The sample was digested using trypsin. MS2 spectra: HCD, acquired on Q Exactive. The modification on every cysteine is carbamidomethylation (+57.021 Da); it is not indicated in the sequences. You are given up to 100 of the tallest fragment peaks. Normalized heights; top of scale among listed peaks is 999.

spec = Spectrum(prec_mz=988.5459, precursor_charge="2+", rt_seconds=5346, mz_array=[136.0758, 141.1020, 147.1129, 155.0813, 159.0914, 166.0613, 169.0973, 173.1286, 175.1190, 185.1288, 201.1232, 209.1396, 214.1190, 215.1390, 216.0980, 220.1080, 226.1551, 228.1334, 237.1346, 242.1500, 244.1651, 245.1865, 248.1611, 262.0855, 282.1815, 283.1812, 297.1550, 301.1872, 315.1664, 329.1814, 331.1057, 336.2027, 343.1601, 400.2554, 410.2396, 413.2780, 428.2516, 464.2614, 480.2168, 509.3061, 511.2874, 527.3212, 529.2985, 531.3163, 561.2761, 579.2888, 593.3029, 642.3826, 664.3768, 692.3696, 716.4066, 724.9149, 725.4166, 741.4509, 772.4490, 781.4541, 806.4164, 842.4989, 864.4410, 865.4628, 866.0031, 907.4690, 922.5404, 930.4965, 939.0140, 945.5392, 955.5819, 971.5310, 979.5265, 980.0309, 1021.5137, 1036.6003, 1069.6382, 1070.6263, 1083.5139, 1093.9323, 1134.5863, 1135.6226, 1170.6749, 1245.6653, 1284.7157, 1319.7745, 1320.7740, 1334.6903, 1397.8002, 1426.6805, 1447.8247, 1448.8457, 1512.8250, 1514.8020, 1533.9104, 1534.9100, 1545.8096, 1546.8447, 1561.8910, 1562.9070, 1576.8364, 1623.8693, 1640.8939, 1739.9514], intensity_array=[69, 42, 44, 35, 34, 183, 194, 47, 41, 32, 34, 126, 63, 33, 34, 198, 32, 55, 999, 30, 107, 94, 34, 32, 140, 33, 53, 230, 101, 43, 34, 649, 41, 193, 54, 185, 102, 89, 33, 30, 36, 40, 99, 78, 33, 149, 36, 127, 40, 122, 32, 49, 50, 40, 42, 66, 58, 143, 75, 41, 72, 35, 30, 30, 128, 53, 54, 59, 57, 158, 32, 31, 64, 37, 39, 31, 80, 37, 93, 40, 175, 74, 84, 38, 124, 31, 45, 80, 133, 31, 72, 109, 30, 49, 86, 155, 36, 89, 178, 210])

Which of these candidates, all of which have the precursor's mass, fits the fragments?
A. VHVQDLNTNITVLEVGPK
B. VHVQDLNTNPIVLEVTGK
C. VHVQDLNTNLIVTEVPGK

Selected: A, VHVQDLNTNITVLEVGPK. b and y ions with a match: 26 for A, 18 for B and 24 for C.

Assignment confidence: 99%
Peak identities: [(147.1129, "y1"), (244.1651, "y2"), (301.1872, "y3"), (400.2554, "y4"), (529.2985, "y5"), (642.3826, "y6"), (741.4509, "y7"), (842.4989, "y8"), (955.5819, "y9"), (1170.6749, "y11"), (1284.7157, "y12"), (1397.8002, "y13"), (1512.8250, "y14"), (1640.8939, "y15"), (1739.9514, "y16"), (939.0140, "y17++"), (237.1346, "b2"), (336.2027, "b3"), (464.2614, "b4"), (579.2888, "b5"), (692.3696, "b6"), (806.4164, "b7"), (907.4690, "b8"), (1021.5137, "b9"), (1134.5863, "b10"), (1576.8364, "b14"), (226.1551, "y2-H2O"), (511.2874, "y5-H2O"), (1623.8693, "y15-NH3"), (930.4965, "y17-NH3++"), (561.2761, "b5-H2O"), (209.1396, "a2"), (664.3768, "a6"), (980.0309, "p-NH3++"), (155.0813, "GP internal"), (173.1286, "TV-CO internal"), (201.1232, "TV internal"), (215.1390, "IT internal"), (216.0980, "NT internal"), (228.1334, "VQ internal"), (329.1814, "LNT internal"), (343.1601, "VQD internal"), (428.2516, "NITV internal"), (480.2168, "HVQD internal")]